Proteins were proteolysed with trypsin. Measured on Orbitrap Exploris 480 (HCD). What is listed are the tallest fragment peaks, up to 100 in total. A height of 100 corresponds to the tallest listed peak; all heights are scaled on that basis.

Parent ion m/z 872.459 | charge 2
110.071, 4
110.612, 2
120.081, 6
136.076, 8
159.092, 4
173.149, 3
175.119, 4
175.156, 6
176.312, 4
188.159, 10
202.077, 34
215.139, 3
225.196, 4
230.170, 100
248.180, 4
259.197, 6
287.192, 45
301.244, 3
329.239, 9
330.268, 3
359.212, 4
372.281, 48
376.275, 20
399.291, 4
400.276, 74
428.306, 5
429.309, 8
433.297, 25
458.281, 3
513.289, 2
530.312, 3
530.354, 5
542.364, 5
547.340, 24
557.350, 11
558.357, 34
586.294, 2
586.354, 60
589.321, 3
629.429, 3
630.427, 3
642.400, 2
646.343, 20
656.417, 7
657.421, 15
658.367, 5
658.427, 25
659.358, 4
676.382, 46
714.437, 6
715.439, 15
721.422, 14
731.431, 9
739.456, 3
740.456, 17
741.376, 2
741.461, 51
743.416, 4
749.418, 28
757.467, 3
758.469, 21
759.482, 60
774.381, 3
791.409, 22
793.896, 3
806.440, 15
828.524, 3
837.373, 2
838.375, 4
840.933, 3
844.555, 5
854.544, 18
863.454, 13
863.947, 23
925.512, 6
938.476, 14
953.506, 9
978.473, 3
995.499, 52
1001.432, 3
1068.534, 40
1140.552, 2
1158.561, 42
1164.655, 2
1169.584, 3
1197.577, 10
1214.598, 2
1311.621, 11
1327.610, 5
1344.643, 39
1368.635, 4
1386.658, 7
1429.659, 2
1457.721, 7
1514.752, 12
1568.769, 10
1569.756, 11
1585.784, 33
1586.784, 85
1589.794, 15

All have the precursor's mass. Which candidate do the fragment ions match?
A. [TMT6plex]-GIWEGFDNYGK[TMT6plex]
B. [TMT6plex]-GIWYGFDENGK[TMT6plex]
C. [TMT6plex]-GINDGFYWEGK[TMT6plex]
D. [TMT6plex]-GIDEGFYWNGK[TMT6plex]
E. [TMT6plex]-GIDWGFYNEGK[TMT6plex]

B. Looking at matched b and y ions, we get 10 for A, 20 for B, 8 for C, 10 for D and 10 for E.

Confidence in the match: firm, 99%
Peak identities:
- 120.081: Imm-F
- 136.076: Imm-Y
- 159.092: Imm-W
- 230.170: whole tag
- 259.197: a1
- 287.192: b1
- 372.281: a2
- 376.275: y1
- 400.276: b2
- 433.297: y2
- 530.312: y3-NH3
- 547.340: y3
- 558.357: a3
- 586.354: b3
- 658.367: y4-H2O
- 659.358: y4-NH3
- 676.382: y4
- 721.422: a4
- 749.418: b4
- 774.381: y5-NH3
- 791.409: y5
- 806.440: b5
- 863.454: parent-H2O++
- 863.947: parent-NH3++
- 925.512: a6
- 938.476: y6
- 953.506: b6
- 978.473: y7-NH3
- 995.499: y7
- 1068.534: b7
- 1140.552: y8-H2O
- 1158.561: y8
- 1169.584: a8
- 1197.577: b8
- 1311.621: b9
- 1327.610: y9-NH3
- 1344.643: y9
- 1368.635: b10
- 1457.721: y10